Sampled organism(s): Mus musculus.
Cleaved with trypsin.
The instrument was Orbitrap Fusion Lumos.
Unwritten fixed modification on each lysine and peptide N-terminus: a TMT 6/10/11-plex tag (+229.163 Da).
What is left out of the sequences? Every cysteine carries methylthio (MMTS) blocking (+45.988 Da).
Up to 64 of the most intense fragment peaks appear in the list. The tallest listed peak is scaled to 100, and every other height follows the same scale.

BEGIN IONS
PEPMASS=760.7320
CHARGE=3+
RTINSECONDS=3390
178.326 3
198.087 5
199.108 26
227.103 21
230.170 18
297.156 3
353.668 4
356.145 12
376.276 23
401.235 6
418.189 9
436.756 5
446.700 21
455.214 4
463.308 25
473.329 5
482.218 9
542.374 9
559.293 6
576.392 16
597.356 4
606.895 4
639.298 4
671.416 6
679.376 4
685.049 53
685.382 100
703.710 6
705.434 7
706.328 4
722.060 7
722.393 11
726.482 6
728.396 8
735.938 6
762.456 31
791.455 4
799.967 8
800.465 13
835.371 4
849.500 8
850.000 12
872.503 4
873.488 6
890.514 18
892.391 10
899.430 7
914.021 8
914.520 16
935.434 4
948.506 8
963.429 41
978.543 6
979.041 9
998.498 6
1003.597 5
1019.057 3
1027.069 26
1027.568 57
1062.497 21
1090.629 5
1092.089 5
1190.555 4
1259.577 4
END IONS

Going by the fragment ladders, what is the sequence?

The precursor's neutral mass is 2279.174 Da, given m/z 760.7320 and charge 3+.

y series from the C-terminal end, starting value H2O + H+ (19.018):
y1 376.276: +357.258 = K(+229.16)
y2 463.308: +87.032 = S
y3 576.392: +113.084 = L/I
y4 705.434: +129.042 = E
y5 762.456: +57.022 = G
y6 890.514: +128.058 = Q
y7 1003.597: +113.083 = L/I
y8 1090.629: +87.032 = S
Remaining mass between the last y ion and MH+: 1189.55 = residues left unassigned

For the b series, read from the N-terminus and start from a proton (1.007):
b ion 559.293: +558.286 = residues left unassigned
b ion 706.328: +147.035 = M(+15.99)
b ion 835.371: +129.043 = E
b ion 892.391: +57.020 = G
b ion 963.429: +71.038 = A
b ion 1062.497: +99.068 = V
b ion 1190.555: +128.058 = Q

These singly charged ions give only part of the sequence: <558.286>M(+15.99)EGAVQSLQGELSK. Leu and Ile weigh the same, so both are written L.

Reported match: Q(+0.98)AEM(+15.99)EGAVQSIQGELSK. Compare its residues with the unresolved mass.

(+229.16)-Q(+0.98)AE weighs 558.285, for the gap of 558.286.
Total: 2279.172 Da calculated, 2279.174 Da from the precursor.

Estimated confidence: very high
Interpreted peaks:
* 230.170 = intact tag
* 376.276 = y1
* 436.756 = y6-H2O++
* 463.308 = y2
* 559.293 = b3
* 576.392 = y3
* 705.434 = y4
* 706.328 = b4
* 762.456 = y5
* 835.371 = b5
* 872.503 = y6-H2O
* 873.488 = y6-NH3
* 890.514 = y6
* 892.391 = b6
* 899.430 = b7-CH4SO
* 935.434 = a7
* 963.429 = b7
* 998.498 = b8-CH4SO
* 1003.597 = y7
* 1062.497 = b8
* 1090.629 = y8
* 1190.555 = b9
* 1259.577 = b10-H2O